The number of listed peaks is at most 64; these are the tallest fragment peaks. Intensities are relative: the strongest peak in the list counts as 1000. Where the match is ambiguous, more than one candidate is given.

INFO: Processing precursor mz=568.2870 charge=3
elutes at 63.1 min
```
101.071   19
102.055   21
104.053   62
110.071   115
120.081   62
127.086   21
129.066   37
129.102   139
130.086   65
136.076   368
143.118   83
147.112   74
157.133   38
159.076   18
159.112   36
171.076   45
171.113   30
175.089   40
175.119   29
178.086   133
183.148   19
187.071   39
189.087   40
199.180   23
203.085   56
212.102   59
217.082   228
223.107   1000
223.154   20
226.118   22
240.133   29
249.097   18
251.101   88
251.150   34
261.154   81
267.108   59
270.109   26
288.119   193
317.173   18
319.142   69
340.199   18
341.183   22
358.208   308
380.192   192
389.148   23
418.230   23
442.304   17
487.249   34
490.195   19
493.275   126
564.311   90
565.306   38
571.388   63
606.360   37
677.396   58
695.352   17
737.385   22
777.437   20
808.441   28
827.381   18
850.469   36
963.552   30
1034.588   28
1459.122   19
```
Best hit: SYTDAMAILEHIPNK (confidence 99%)
Mods: none | Chemical formula: C75H119N19O24S | Calculated mass: 1701.8396 Da | Precursor error: -0.3 ppm | Matched intensity: 75% | Cleavages seen: 8 of 14 | Protein: Large ribosomal subunit protein uL22 (rplV, A0AA87NNP3) | Position in protein: 35-49 | Precursor neutral mass: 1701.839 Da | Residues the ladder does not order: S1-Y2, T3-M6, E10-I12
Assigned peaks: 102.055 is imm(E) | 104.053 is imm(M) | 110.071 is imm(H) | 129.102 is y1-H2O+ | 130.086 is y1-NH3+ | 136.076 is imm(Y) | 147.112 is y1+ | 159.076 is internal DA-CO | 175.089 is internal AM-CO | 187.071 is internal DA | 189.087 is internal TD-CO | 203.085 is internal AM | 212.102 is internal PN | 217.082 is internal TD | 223.107 is a2+ | 223.154 is internal HI-CO | 249.097 is internal EH-H2O | 251.101 is b2+ | 251.150 is internal HI | 261.154 is y2+ | 267.108 is internal EH | 270.109 is internal TDA-H2O | 288.119 is internal TDA | 341.183 is y3-NH3+ | 358.208 is y3+ | 380.192 is internal LEH | 389.148 is internal DAMA | 493.275 is internal ILEH | 737.385 is y6+ | 850.469 is y7+ | 963.552 is y8+ | 1034.588 is y9+

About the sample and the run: Sample conditions: material: cell pellet. The digest was prepared with trypsin. Instrument used: Q Exactive.